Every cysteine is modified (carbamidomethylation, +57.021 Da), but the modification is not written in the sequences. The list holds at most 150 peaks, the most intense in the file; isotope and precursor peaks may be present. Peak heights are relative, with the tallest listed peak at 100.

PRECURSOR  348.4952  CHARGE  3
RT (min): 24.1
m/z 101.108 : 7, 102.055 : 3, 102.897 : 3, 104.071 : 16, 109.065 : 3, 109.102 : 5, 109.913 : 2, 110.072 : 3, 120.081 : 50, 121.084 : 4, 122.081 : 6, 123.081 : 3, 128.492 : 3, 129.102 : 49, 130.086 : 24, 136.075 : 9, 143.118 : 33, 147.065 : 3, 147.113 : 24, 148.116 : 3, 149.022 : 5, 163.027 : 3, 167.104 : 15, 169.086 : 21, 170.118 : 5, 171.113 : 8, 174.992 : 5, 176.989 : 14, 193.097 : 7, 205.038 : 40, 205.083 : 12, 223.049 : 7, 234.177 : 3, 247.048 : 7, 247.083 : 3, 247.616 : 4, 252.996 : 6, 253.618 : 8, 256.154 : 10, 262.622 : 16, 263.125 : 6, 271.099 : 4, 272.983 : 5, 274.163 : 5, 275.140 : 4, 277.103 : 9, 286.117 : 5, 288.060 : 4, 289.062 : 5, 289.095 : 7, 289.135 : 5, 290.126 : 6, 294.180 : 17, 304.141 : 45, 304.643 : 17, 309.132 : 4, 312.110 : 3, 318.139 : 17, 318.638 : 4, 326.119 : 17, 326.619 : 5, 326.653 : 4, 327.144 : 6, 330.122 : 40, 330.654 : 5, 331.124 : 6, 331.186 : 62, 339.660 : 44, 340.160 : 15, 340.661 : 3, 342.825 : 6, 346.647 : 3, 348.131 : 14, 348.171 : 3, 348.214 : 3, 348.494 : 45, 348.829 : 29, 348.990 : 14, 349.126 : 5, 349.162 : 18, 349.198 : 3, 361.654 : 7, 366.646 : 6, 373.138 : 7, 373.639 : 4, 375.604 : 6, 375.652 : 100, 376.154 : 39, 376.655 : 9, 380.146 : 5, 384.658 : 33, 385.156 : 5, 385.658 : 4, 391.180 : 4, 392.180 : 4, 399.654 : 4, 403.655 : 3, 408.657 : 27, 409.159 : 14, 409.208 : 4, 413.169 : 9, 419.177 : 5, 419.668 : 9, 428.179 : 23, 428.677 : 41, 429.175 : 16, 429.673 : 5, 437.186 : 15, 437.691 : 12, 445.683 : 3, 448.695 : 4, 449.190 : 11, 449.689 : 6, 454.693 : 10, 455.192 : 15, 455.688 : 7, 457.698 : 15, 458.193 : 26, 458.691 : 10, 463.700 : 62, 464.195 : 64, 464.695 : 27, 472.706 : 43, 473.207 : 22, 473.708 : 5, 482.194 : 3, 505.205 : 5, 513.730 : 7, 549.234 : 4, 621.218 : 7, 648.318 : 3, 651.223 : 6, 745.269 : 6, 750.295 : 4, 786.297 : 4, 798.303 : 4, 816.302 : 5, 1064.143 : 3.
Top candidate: VAPLSEDFK with a calcium ion in place of two protons (+37.947 Da); the site is not settled
Reliability: 0.90
Annotation:
147.113: y1 +K
294.180: y2 +F
409.208: y3 +D
437.186: y7++
472.706: y8++ +A
171.113: b2 +VA
750.295: b7
129.102: y1-H2O
130.086: y1-NH3
380.146: y6-NH3++
428.179: y7-H2O++
428.677: y7-NH3++
463.700: y8-H2O++
464.195: y8-NH3++
143.118: a2
348.494: prec+++
101.108: imm. K
120.081: imm. F
121.084: imm. F isotope
148.116: y1 isotope
348.829: prec+++ isotope
349.162: prec+++ 2nd isotope
429.175: y7-NH3++ isotope
429.673: y7-NH3++ 2nd isotope
437.691: y7++ isotope
464.695: y8-NH3++ isotope
473.207: y8++ isotope
473.708: y8++ 2nd isotope

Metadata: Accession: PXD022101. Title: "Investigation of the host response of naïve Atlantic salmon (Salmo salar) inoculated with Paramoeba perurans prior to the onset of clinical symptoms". Origin (species): Salmo salar. Conditions of this sample: material: blood serum. The sample was digested using trypsin. Fragmentation: HCD; instrument: Q Exactive.